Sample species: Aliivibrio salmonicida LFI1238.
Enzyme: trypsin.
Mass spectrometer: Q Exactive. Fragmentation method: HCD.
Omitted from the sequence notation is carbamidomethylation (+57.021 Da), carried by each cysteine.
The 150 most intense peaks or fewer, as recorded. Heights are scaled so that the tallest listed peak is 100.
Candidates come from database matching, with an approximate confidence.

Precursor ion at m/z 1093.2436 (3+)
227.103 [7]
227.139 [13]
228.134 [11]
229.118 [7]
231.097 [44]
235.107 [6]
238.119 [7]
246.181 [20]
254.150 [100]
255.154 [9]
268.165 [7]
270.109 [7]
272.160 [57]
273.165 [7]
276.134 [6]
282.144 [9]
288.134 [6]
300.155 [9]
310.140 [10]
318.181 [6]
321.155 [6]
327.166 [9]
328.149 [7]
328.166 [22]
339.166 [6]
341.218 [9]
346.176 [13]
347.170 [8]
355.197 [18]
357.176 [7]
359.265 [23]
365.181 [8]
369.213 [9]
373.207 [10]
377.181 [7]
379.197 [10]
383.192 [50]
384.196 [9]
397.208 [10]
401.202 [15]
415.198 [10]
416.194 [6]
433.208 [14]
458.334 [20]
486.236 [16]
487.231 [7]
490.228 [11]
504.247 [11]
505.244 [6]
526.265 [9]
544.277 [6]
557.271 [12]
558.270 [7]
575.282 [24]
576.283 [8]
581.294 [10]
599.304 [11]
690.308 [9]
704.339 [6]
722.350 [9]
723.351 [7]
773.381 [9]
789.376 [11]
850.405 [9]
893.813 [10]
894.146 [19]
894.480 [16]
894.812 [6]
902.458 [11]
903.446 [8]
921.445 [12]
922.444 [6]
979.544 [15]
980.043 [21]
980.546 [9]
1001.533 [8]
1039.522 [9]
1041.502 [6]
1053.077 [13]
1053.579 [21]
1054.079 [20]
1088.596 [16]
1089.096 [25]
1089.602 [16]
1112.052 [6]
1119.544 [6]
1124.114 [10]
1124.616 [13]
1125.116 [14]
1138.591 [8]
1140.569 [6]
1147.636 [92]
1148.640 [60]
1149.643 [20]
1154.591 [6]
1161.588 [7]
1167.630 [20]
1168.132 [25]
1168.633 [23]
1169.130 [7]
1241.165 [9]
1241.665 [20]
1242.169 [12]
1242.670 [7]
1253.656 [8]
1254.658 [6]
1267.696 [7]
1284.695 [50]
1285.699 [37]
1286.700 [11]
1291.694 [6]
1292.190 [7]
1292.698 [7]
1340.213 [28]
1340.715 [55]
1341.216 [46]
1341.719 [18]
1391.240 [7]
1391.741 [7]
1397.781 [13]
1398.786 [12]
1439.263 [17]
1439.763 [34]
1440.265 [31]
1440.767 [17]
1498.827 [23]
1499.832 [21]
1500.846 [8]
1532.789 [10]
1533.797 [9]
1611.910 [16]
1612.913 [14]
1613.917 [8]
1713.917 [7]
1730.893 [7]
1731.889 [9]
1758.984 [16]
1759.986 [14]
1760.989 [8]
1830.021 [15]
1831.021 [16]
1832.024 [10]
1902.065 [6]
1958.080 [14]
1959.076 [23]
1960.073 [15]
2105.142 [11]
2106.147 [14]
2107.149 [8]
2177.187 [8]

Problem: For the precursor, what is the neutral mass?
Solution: M = (m/z − 1.00728) × 3 = 3276.709 Da.

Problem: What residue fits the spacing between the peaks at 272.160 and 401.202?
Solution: The two peaks differ by 129.042; this matches glutamate (E), residue mass 129.043.

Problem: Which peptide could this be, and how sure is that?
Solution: GITEPTPTFSAAFGAAFLTLHPTQYAEVLVK
Certainty: 0.99

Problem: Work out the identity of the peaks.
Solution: 227.103: int(EP); 229.118: int(EV); 231.097: int(TE); 235.107: int(FS); 246.181: y2; 254.150: b3-H2O; 255.154: b3-H2O isotope; 272.160: b3; 273.165: b3 isotope; 276.134: int(AFG); 282.144: int(TPT-H2O); 300.155: int(TPT); 310.140: int(TEP-H2O); 327.166: int(PTQ); 328.149: int(TEP); 328.166: int(PTF-H2O); 346.176: int(PTF); 347.170: int(AAFG); 359.265: y3; 373.207: a4; 377.181: int(FSAA); 383.192: b4-H2O; 384.196: b4-H2O isotope; 397.208: int(PTPT); 401.202: b4; 433.208: int(PTFS); 458.334: y4; 490.228: int(PTQY); 504.247: int(PTFSA); 544.277: int(PTPTF); 575.282: int(PTFSAA); 576.283: int(PTFSAA) isotope; 581.294: b6-H2O; 599.304: b6; 690.308: int(PTQYAE); 979.544: y18²⁺; 980.043: y18²⁺ isotope; 980.546: y18²⁺ 2nd isotope; 1053.077: y19²⁺; 1053.579: y19²⁺ isotope; 1054.079: y19²⁺ 2nd isotope; 1088.596: y20²⁺; 1089.096: y20²⁺ isotope; 1089.602: y20²⁺ 2nd isotope; 1124.114: y21²⁺; 1124.616: y21²⁺ isotope; 1125.116: y21²⁺ 2nd isotope; 1147.636: y10; 1148.640: y10 isotope; 1149.643: y10 2nd isotope; 1167.630: y22²⁺; 1168.132: y22²⁺ isotope; 1168.633: y22²⁺ 2nd isotope; 1169.130: y22²⁺ 3rd isotope; 1241.165: y23²⁺; 1241.665: y23²⁺ isotope; 1242.169: y23²⁺ 2nd isotope; 1242.670: y23²⁺ 3rd isotope; 1284.695: y11; 1285.699: y11 isotope; 1286.700: y11 2nd isotope; 1291.694: y24²⁺; 1292.190: y24²⁺ isotope; 1292.698: y24²⁺ 2nd isotope; 1340.213: y25²⁺; 1340.715: y25²⁺ isotope; 1341.216: y25²⁺ 2nd isotope; 1341.719: y25²⁺ 3rd isotope; 1397.781: y12; 1398.786: y12 isotope; 1439.263: y27²⁺; 1439.763: y27²⁺ isotope; 1440.265: y27²⁺ 2nd isotope; 1440.767: y27²⁺ 3rd isotope; 1498.827: y13; 1499.832: y13 isotope; 1500.846: y13 2nd isotope; 1611.910: y14; 1612.913: y14 isotope; 1613.917: y14 2nd isotope; 1758.984: y15; 1759.986: y15 isotope; 1760.989: y15 2nd isotope; 1830.021: y16; 1831.021: y16 isotope; 1832.024: y16 2nd isotope; 1958.080: y18; 1959.076: y18 isotope; 1960.073: y18 2nd isotope; 2105.142: y19; 2106.147: y19 isotope; 2107.149: y19 2nd isotope

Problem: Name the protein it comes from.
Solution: Phosphoenolpyruvate carboxykinase (ATP) (pckA, B6EGP7), residues 397 to 427.